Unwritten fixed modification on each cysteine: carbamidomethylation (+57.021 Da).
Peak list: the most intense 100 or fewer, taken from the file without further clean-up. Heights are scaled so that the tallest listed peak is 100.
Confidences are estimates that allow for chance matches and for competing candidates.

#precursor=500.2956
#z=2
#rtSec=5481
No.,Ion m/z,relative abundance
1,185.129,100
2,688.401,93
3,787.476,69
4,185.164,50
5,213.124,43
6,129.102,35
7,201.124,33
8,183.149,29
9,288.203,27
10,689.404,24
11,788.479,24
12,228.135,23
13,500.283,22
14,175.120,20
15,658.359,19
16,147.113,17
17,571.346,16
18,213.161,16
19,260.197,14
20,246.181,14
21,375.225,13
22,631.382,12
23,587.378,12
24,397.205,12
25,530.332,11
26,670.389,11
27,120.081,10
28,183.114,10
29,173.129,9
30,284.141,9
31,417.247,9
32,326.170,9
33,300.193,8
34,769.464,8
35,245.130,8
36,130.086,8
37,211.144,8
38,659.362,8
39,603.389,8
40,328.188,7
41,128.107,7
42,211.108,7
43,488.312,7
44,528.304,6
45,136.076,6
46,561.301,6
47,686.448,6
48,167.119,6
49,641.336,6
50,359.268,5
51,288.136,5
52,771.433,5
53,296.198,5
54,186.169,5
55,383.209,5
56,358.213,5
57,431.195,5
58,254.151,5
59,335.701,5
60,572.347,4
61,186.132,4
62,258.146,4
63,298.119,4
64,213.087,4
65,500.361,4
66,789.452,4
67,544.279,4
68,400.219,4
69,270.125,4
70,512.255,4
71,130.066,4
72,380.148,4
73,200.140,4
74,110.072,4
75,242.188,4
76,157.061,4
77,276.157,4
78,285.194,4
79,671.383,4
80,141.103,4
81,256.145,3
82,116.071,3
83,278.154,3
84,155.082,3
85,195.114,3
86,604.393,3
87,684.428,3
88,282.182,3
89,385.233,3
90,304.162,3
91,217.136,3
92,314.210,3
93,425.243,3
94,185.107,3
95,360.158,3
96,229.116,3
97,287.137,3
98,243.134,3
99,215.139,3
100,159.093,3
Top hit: (+42.01)-GLVGTIIER (prob. 0.75); else another sequence or form (prob. 0.25)
What each peak is: a2+ (185.129); y6+ (688.401); y7+ (787.476); b2+ (213.124); y6+ 13C (689.404); y7+ 13C (788.479); y1+ (175.120); y5+ (631.382); y4+ (530.332); y6-H2O+ (670.389); y3+ (417.247); y7-H2O+ (769.464); y6-H2O++ (335.701); a2+ 13C (186.132); int. VGT (258.146); y3-NH3+ (400.219); b2-H2O+ (195.114); y7-H2O++ (385.233); y2+ (304.162); y2-NH3+ (287.137)

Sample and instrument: Organism(s): Bombyx mori. Sample details: material: whole animal; time: pupa, day 3 post-pupation; stage: pupa. The digestion used trypsin. Peptides were fragmented with HCD and the spectra were recorded on Orbitrap Exploris 480.